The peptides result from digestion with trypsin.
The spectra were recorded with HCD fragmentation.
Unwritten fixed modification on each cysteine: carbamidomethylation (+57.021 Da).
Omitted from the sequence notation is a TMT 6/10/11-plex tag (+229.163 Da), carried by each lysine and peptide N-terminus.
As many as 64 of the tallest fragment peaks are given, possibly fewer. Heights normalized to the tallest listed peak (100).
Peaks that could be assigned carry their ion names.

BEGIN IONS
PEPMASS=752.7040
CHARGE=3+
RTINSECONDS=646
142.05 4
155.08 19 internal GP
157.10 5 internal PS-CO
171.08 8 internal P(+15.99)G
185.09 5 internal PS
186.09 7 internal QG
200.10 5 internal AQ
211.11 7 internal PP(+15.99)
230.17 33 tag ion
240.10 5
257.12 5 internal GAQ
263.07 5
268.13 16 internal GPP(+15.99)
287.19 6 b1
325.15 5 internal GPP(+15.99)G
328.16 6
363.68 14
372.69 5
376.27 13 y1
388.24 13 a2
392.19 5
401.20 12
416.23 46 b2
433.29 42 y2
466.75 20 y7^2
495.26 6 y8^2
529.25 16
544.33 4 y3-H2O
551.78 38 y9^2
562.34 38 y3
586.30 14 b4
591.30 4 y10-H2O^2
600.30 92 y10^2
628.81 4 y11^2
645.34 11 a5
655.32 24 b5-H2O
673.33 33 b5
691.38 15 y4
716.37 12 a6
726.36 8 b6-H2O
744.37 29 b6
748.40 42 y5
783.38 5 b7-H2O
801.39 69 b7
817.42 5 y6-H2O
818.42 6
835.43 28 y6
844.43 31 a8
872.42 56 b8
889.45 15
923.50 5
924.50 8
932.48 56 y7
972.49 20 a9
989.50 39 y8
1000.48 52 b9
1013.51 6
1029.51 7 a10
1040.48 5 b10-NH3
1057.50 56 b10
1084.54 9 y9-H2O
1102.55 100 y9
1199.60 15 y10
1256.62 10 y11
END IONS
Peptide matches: {"GEP(+15.99)GSAGAQGPP(+15.99)GPSGEEGK": "75%", "other": "25%"}